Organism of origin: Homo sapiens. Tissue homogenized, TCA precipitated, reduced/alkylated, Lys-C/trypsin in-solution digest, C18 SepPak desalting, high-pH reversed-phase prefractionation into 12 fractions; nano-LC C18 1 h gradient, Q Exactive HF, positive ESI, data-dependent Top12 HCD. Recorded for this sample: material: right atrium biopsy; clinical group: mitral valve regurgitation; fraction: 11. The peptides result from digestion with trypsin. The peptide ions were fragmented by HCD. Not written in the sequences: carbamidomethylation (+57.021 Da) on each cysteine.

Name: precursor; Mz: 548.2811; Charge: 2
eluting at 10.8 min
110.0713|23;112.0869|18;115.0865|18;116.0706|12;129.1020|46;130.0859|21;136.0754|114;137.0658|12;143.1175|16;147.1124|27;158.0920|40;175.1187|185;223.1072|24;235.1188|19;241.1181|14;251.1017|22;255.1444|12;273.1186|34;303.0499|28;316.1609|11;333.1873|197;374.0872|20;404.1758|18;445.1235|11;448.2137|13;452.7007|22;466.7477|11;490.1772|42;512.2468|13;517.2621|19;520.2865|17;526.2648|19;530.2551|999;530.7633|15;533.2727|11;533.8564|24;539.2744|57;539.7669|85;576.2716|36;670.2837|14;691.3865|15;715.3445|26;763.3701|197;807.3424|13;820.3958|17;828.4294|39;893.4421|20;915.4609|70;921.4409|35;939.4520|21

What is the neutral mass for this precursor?
(m/z − 1.00728) × 2 = 1094.548 Da.

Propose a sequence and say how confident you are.
YSLRQDGTR [secure]

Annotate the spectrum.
{"y(1) +R": 175.1187, "y(3) +GT": 333.1873, "y(4) +D": 448.2137, "y(5) +Q": 576.2716, "y(8) 2+ +SLR": 466.7477, "b(2) +YS": 251.1017, "b(4) +LR": 520.2865, "b(6) +QD": 763.3701, "b(7) +G": 820.3958, "b(8) +T": 921.4409, "y(1)-NH3": 158.0920, "y(3)-NH3": 316.1609, "y(6)-NH3": 715.3445, "y(7)-NH3": 828.4294, "y(8)-NH3": 915.4609, "a(2)": 223.1072, "a(8)": 893.4421, "precursor-H2O 2+": 539.2744, "precursor-NH3 2+": 539.7669, "immonium R-NH3": 112.0869, "immonium Y": 136.0754}

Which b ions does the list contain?
b2, b4, b6, b7 and b8.